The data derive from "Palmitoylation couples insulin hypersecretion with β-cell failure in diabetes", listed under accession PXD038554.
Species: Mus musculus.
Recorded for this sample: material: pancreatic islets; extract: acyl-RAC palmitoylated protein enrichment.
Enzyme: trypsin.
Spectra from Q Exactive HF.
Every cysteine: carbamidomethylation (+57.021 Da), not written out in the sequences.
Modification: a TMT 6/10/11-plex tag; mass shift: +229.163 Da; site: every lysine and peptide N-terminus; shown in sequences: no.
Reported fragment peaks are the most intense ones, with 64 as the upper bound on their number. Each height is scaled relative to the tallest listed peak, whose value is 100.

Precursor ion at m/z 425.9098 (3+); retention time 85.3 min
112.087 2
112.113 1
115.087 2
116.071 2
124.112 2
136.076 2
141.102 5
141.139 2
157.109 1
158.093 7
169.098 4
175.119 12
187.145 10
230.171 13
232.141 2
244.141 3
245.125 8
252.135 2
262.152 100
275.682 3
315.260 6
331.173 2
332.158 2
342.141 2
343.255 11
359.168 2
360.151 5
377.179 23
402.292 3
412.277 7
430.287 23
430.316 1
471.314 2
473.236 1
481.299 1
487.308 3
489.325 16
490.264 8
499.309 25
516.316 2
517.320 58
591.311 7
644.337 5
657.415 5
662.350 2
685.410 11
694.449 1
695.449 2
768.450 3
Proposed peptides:
#1 LSSPATLN[+0.9840]SR - secure, 99%
Monoisotopic mass: 1274.7033 Da; Precursor error: +3.3 ppm; Bonds covered: 9 of 9; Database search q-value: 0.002; Protein match: Trypsin (P00761); Protein positions: 98-107; Residues the ladder does not order: none
Interpreted peaks:
112.087 2 imm R-17
112.113 1 none
115.087 2 none
116.071 2 none
124.112 2 none
136.076 2 none
141.102 5 internal PA-28
141.139 2 none
157.109 1 y1-18
158.093 7 y1-17
169.098 4 internal PA
175.119 12 y1
187.145 10 none
230.171 13 intact tag
232.141 2 none
244.141 3 y2-18
245.125 8 y2-17
252.135 2 none
262.152 100 y2
275.682 3 none
315.260 6 a1
331.173 2 none
332.158 2 none
342.141 2 none
343.255 11 b1
359.168 2 y3-18
360.151 5 y3-17
377.179 23 y3
402.292 3 a2
412.277 7 b2-18
430.287 23 b2
430.316 1 none
471.314 2 none
473.236 1 y4-17
481.299 1 none
487.308 3 none
489.325 16 a3
490.264 8 y4
499.309 25 b3-18
516.316 2 none
517.320 58 b3
591.311 7 y5
644.337 5 y6-18
657.415 5 a5
662.350 2 y6
685.410 11 b5
694.449 1 none
695.449 2 none
768.450 3 b6-18